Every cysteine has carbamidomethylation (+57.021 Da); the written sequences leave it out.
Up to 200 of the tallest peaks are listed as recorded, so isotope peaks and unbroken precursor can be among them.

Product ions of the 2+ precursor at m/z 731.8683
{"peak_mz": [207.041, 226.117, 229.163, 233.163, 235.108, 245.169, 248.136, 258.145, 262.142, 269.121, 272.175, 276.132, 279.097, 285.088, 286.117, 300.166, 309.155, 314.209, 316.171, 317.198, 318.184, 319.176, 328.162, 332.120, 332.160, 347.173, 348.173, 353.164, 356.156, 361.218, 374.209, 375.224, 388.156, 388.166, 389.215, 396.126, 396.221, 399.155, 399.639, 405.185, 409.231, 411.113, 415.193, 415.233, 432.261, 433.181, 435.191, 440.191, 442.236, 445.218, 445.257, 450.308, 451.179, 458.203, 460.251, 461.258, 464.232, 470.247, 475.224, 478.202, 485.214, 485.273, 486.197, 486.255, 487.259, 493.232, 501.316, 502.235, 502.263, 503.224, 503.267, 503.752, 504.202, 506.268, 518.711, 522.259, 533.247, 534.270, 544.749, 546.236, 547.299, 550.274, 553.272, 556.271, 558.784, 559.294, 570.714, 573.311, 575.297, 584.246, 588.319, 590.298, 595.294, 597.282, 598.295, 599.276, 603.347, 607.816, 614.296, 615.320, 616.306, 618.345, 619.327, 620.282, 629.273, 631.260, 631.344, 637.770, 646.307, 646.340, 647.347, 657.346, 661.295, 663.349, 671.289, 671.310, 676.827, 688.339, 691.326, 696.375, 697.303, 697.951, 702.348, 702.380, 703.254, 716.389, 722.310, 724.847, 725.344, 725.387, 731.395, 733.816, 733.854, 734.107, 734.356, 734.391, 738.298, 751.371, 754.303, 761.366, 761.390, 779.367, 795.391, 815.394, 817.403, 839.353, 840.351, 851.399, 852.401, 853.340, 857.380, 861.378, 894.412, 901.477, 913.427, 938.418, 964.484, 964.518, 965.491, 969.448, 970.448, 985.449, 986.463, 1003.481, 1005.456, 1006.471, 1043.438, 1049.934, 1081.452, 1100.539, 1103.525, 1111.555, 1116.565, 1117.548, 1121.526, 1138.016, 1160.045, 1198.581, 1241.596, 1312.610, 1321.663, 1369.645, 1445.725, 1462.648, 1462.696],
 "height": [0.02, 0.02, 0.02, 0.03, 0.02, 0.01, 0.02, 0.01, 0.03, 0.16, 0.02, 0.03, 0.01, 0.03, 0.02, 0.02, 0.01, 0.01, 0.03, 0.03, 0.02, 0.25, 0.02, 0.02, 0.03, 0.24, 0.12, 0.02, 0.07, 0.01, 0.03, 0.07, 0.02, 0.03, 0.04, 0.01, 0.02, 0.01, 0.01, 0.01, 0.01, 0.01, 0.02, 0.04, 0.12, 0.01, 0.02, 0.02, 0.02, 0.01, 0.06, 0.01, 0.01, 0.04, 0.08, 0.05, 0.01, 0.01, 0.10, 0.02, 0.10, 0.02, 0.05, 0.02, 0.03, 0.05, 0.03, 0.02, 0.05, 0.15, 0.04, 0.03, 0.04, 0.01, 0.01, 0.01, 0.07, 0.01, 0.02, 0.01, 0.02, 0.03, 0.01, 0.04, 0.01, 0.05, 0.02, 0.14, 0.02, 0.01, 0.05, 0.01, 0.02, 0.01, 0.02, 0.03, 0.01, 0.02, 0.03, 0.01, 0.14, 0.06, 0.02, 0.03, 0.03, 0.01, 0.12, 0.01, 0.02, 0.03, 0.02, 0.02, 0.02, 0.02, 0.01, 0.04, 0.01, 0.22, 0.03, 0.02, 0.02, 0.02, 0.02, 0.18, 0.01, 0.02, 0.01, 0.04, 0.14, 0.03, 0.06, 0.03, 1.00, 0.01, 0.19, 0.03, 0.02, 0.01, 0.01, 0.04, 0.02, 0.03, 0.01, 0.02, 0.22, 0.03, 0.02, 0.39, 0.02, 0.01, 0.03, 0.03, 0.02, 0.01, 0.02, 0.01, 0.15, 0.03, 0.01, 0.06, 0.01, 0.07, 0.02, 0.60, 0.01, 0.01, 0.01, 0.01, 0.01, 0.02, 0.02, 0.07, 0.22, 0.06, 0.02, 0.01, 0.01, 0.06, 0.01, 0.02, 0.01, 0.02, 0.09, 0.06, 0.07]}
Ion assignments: 262.142 -> y2 | 375.224 -> y3 | 631.344 -> y5 | 702.380 -> y6 | 817.403 -> y7 | 1003.481 -> y8 | 1116.565 -> y9 | 558.784 -> y9++ | 347.173 -> b4 | 460.251 -> b5 | 646.340 -> b6 | 761.366 -> b7 | 485.273 -> y4-H2O | 486.255 -> y4-NH3 | 493.232 -> y8-H2O++ | 550.274 -> y9-NH3++ | 319.176 -> a4 | 432.261 -> a5 | 618.345 -> a6 | 276.132 -> internal-AGF | 318.184 -> internal-GFI | 328.162 -> internal-AQQ | 348.173 -> b4 13C | 461.258 -> b5 13C | 647.347 -> b6 13C
Sequence: AAGFIWDAQQLDK (0.99)
Molecular formula: C67H99N17O20; Monoisotopic mass: 1461.7252 Da; Error: -2.2 ppm; Cleavages seen: 7 of 12; Observed mass: 1461.722 Da; Order taken from the database: A1-F4, D12-K13

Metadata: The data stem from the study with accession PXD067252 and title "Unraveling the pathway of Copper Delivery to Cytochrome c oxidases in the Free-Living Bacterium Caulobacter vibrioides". Organism of origin: Caulobacter vibrioides NA1000. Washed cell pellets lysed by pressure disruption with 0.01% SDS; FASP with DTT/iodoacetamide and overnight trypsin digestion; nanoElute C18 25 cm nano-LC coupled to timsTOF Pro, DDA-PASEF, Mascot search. Conditions of this sample: strain: NA1000; material: whole cells. The enzyme used for digestion was trypsin. Source instrument: timsTOF Pro.